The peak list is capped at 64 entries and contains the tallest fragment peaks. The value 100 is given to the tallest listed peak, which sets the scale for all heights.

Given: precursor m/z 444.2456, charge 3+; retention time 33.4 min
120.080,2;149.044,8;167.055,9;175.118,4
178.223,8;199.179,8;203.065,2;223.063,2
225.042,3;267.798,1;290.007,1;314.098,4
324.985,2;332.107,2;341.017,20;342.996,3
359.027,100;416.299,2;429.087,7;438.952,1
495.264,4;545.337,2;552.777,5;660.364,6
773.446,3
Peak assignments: 175.118: y1 +R, 416.299: y3 +LK, 545.337: y4 +E, 660.364: y5 +D, 773.446: y6 +L, 495.264: y8^2+ +SE, 552.777: y9^2+ +D, 199.179: a2
Ranking:
1. LIDSELDELKR: high
Share of listed intensity explained: 16%
Bond coverage: 7 of 10
Precursor neutral mass: 1329.715 Da
Order taken from the database: S4-E5, L9-K10

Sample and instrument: Proteins were subjected to digestion with trypsin. Mass spectrometer: Orbitrap Fusion Lumos. Fragmentation method: HCD.